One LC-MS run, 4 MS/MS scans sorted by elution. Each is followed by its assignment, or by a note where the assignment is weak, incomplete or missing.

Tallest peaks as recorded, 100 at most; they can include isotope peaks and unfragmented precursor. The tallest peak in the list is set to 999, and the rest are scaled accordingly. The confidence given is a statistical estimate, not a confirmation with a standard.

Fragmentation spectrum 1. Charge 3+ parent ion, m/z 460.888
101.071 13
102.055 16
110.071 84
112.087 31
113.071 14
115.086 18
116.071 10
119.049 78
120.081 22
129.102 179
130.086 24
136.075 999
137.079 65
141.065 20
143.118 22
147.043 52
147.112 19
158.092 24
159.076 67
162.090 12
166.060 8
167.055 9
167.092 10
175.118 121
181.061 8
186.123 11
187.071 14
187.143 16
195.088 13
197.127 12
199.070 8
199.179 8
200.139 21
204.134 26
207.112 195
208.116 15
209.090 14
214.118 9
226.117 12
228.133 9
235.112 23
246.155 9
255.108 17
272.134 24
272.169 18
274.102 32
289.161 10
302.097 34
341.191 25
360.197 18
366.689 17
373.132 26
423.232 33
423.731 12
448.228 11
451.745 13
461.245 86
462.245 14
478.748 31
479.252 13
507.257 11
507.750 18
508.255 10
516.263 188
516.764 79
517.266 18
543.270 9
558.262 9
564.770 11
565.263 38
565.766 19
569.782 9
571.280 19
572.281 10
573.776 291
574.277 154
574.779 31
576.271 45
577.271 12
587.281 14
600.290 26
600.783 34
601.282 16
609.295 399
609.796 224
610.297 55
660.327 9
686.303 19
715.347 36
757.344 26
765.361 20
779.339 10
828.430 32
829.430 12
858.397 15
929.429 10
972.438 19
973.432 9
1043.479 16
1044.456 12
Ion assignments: 175.118 is y1 +R | 289.161 is y2 +N | 360.197 is y3 +A | 576.271 is y5 +DT | 366.689 is y6^2 +R | 423.232 is y7^2 +L | 516.263 is y8^2 +E[Carbamidomethyl] | 573.776 is y9^2 +D | 609.295 is y10^2 +A | 158.092 is y1-17 | 272.134 is y2-17 | 558.262 is y5-18 | 715.347 is y6-17 | 828.430 is y7-17 | 507.257 is y8-18^2 | 507.750 is y8-17^2 | 564.770 is y9-18^2 | 565.263 is y9-17^2 | 600.290 is y10-18^2 | 600.783 is y10-17^2 | 207.112 is a2 | 159.076 is int AD-28 | 187.071 is int AD | 274.102 is int DE[Carbamidomethyl]-28 | 302.097 is int DE[Carbamidomethyl] | 373.132 is int ADE[Carbamidomethyl] | 571.280 is int DE[Carbamidomethyl]LR | 112.087 is immonium R-17 | 136.075 is immonium Y | 137.079 is immonium Y 13C | 208.116 is a2 13C | 423.731 is y7^2 13C | 508.255 is y8-17^2 13C | 516.764 is y8^2 13C | 517.266 is y8^2 13C2 | 565.766 is y9-17^2 13C | 572.281 is int DE[Carbamidomethyl]LR 13C | 574.277 is y9^2 13C | 574.779 is y9^2 13C2 | 577.271 is y5 13C | 601.282 is y10-17^2 13C | 609.796 is y10^2 13C | 610.297 is y10^2 13C2 | 829.430 is y7-17 13C
Best match: YADE[Carbamidomethyl]LRDTANR
Certainty: 0.75
Close rivals: anything else [0.25]

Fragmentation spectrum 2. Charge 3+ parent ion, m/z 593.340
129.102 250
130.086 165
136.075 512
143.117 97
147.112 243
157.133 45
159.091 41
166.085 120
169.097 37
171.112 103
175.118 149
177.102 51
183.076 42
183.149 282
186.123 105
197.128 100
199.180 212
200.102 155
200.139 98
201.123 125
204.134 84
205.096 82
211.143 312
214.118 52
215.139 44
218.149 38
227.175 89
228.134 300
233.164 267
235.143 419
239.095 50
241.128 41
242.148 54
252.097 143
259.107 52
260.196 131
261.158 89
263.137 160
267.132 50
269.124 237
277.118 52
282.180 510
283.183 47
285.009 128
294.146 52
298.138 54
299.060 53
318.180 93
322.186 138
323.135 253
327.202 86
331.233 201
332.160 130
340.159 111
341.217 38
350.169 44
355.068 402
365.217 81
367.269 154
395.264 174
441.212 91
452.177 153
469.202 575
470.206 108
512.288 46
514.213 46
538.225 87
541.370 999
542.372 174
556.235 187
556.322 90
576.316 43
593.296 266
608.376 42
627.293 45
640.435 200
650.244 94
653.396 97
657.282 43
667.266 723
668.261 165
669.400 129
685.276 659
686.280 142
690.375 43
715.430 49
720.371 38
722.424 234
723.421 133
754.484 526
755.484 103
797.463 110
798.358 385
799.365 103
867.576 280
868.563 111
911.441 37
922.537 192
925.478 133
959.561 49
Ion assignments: 147.112 is y1 +K | 260.196 is y2 +I | 331.233 is y3 +A | 541.370 is y5 +PL | 640.435 is y6 +V | 754.484 is y7 +N | 269.124 is b2 +[Carbamidomethyl]-NP | 340.159 is b3 +A | 469.202 is b4 +E | 556.235 is b5 +S | 685.276 is b6 +E | 798.358 is b7 +I | 911.441 is b8 +I | 129.102 is y1-18 | 130.086 is y1-17 | 252.097 is b2-17 | 323.135 is b3-17 | 452.177 is b4-17 | 538.225 is b5-18 | 667.266 is b6-18 | 241.128 is a2 | 657.282 is a6 | 169.097 is int PA | 183.149 is int PL-28 | 186.123 is int NV-28 | 197.128 is int VP | 199.180 is int II-28 | 200.139 is int IN-28 | 211.143 is int PL | 214.118 is int NV | 227.175 is int II | 228.134 is int IN | 282.180 is int PLA | 298.138 is int PAE | 327.202 is int INV | 341.217 is int IIN | 395.264 is int PLAI | 514.213 is int PAESE | 627.293 is int PAESEI | 283.183 is int PLA 13C | 470.206 is b4 13C | 542.372 is y5 13C | 686.280 is b6 13C | 755.484 is y7 13C | 799.365 is b7 13C
Best match: [Carbamidomethyl]-NPAESEIIINVPLAIK
Certainty: 0.65
Close rivals: anything else [0.35]

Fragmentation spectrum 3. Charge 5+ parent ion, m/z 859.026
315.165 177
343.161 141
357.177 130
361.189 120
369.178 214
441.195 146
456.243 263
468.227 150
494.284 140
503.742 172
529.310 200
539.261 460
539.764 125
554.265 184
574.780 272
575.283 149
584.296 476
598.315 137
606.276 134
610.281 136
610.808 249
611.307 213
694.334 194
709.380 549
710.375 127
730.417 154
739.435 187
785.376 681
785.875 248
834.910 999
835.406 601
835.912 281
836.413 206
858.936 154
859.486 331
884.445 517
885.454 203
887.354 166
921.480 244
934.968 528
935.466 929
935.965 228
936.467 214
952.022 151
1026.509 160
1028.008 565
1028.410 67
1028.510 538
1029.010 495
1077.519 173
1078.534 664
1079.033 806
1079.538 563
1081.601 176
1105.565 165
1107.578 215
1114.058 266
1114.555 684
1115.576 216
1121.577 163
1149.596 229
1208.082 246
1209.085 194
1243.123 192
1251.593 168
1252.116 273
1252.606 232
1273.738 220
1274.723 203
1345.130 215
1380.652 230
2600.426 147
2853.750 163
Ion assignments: 494.284 is y3 +RYR | 584.296 is y9^2 | 785.376 is y12^2 +WTD | 834.910 is y13^2 +V | 884.445 is y14^2 +V | 934.968 is y15^2 +T | 1028.008 is y16^2 +W | 1078.534 is y17^2 +T | 1114.058 is y18^2 +A | 1208.082 is y20^2 +ST | 1251.593 is y21^2 +S | 709.380 is b7 | 921.480 is b9 +DP | 1149.596 is b11 +VE | 1121.577 is a11 | 343.161 is int EAAA | 357.177 is int VAGE | 369.178 is int GVDP | 441.195 is int DPVE | 610.281 is int PQP[Oxidation]GVD | 785.875 is y12^2 13C | 835.406 is y13^2 13C | 835.912 is y13^2 13C2 | 836.413 is y13^2 13C3 | 935.466 is y15^2 13C | 935.965 is y15^2 13C2 | 936.467 is y15^2 13C3 | 1028.510 is y16^2 13C | 1029.010 is y16^2 13C2 | 1079.033 is y17^2 13C | 1079.538 is y17^2 13C2 | 1114.555 is y18^2 13C
Best match: ITPQP[Oxidation]GVDPVEAAAAVAGESSTATWTVVWTDLLTAC[Carbamidomethyl]DRYR
Certainty: 0.20
Close rivals: ITP[Oxidation]QPGVDPVEAAAAVAGESSTATWTVVWTDLLTAC[Carbamidomethyl]DRYR [0.15]; anything else [0.65]
Too few site-determining ions to place the modification firmly.

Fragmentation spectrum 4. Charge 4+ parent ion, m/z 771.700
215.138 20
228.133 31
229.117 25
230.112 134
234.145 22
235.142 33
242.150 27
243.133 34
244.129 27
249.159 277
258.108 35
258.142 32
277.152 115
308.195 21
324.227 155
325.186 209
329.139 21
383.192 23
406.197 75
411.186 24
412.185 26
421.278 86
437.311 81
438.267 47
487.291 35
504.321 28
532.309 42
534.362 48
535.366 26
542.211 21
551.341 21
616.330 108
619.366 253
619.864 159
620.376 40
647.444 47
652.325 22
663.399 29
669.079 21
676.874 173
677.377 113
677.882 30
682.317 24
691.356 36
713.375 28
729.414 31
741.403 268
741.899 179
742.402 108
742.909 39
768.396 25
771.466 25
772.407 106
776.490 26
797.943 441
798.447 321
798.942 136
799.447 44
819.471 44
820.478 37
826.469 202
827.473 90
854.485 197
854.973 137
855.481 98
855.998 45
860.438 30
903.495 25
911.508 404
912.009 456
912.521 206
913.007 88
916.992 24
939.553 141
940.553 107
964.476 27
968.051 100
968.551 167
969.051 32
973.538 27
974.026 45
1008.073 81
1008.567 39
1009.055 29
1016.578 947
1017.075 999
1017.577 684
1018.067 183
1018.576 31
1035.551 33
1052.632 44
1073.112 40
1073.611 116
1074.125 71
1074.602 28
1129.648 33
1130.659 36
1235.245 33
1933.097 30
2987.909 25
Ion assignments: 819.471 is y7 | 619.366 is y10^2 +FTK[Trimethyl] | 676.874 is y11^2 +D | 741.403 is y12^2 +E | 797.943 is y13^2 +L | 854.485 is y14^2 +I | 911.508 is y15^2 +N | 968.051 is y16^2 +I | 1016.578 is y17^2 +P | 1073.112 is y18^2 +L | 1129.648 is y19^2 +L | 277.152 is b2 +YI | 406.197 is b3 +E | 616.330 is b5 +PL | 713.375 is b6 +P | 826.469 is b7 +L | 939.553 is b8 +L | 1052.632 is b9 +L | 1008.073 is y17-17^2 | 249.159 is a2 | 215.138 is int IE-28 | 228.133 is int IN | 243.133 is int IE | 308.195 is int PLP | 324.227 is int LPL | 325.186 is int PIN | 421.278 is int PLPL | 437.311 is int LPLL | 438.267 is int LPIN | 534.362 is int PLPLL | 647.444 is int PLPLLL | 535.366 is int PLPLL 13C | 619.864 is y10^2 13C | 677.377 is y11^2 13C | 677.882 is y11^2 13C2 | 741.899 is y12^2 13C | 742.402 is y12^2 13C2 | 742.909 is y12^2 13C3 | 798.447 is y13^2 13C | 798.942 is y13^2 13C2 | 799.447 is y13^2 13C3 | 820.478 is y7 13C | 827.473 is b7 13C | 912.009 is y15^2 13C | 940.553 is b8 13C | 968.551 is y16^2 13C | 969.051 is y16^2 13C2 | 1008.567 is y17-17^2 13C | 1017.075 is y17^2 13C | 1017.577 is y17^2 13C2
Best match: YIEPLPLLLPINILEDFTK[Trimethyl]PLSLSFR
Certainty: 0.85
Close rivals: anything else [0.15]
Matched intensity: 79%

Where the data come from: In terms of species, the sample is from Phaeodactylum tricornutum. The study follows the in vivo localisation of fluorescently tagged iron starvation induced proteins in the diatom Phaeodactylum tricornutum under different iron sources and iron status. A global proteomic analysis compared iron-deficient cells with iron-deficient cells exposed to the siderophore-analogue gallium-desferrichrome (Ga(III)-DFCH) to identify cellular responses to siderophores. Experimental condition: material: cells. The protease used was trypsin. Analysis was carried out on Q Exactive Plus.